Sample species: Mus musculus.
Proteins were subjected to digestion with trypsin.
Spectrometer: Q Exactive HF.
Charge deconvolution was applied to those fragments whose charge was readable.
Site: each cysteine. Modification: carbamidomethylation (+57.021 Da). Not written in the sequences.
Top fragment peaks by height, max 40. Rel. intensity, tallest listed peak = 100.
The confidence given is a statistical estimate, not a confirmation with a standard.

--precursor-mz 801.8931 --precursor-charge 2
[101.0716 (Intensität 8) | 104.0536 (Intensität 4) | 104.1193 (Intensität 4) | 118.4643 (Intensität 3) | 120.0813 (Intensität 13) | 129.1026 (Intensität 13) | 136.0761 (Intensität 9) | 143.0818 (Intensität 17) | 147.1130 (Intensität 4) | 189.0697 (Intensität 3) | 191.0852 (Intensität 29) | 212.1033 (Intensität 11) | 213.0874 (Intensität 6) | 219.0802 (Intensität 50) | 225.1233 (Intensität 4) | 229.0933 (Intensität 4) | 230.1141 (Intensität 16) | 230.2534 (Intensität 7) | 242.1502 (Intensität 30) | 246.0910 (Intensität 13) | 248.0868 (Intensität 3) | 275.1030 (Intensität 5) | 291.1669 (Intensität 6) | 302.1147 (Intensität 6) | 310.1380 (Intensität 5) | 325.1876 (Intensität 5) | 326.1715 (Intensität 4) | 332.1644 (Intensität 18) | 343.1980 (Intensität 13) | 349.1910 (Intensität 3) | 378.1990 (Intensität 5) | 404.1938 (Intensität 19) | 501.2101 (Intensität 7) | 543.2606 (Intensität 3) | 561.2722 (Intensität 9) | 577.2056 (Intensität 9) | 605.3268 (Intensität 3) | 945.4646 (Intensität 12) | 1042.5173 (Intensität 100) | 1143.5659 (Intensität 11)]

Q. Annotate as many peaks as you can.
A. 147.1130 = y1, 291.1669 = y3, 378.1990 = y4, 605.3268 = y6, 945.4646 = y9, 1042.5173 = y10, 1143.5659 = y11, 219.0802 = b2, 332.1644 = b3, 561.2722 = b5, 129.1026 = y1-18, 543.2606 = b5-18, 191.0852 = a2, 212.1033 = int QT-18, 213.0874 = int PD, 230.1141 = int QT, 242.1502 = int LQ, 310.1380 = int PPD, 325.1876 = int LQT-18, 343.1980 = int LQT, 101.0716 = Imm-Q, 104.0536 = Imm-M

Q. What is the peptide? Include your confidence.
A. SMLQTPPDQNLSGSK 99%

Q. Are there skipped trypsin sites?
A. None were missed.

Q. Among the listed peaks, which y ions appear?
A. y1, y3, y4, y6, y9, y10 and y11.

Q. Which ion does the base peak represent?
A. At m/z 1042.5173: y10, corresponding to the last 10 residues (PPDQNLSGSK), charge 1+.

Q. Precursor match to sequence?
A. The theoretical value, m/z 801.8932, yields a relative error of -0.2 ppm.